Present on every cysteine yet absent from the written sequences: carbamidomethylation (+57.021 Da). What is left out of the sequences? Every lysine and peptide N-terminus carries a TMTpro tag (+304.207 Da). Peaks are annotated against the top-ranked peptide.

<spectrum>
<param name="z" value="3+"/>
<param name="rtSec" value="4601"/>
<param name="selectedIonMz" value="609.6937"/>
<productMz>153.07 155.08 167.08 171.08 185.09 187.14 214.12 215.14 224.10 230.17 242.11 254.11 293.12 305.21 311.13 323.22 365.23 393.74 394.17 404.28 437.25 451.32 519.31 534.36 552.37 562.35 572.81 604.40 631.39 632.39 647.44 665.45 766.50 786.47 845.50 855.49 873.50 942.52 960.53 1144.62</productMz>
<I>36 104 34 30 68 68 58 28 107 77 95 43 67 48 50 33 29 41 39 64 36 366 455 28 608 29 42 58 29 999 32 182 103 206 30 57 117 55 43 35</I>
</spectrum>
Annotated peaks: 451.32: y1 +K, 552.37: y2 +T, 665.45: y3 +L, 766.50: y4 +T, 404.28: b1 +V, 519.31: b2 +D, 632.39: b3 +L, 786.47: b5 +PG, 873.50: b6 +S, 960.53: b7 +S, 534.36: y2-H2O, 647.44: y3-H2O, 855.49: b6-H2O, 942.52: b7-H2O, 1144.62: b9-H2O, 604.40: a3, 845.50: a6, 155.08: internal PG, 187.14: internal TL-CO, 215.14: internal TL, 224.10: internal PGS-H2O, 242.11: internal PGS, 305.21: intact tag
ID: VDLPGSSTTLTK
Certainty: 99%
Other candidates: none in contention
Formula: C68[13C]14H141N15[15N]4O26 | Precursor error: -2.9 ppm | Neutral mass: 1826.059 Da | Residues the ladder does not order: P4-G5

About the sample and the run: The material is from Homo sapiens. Proteins were cut into peptides with trypsin. The measurements used Orbitrap Exploris 480 as the mass spectrometer and HCD for fragmentation.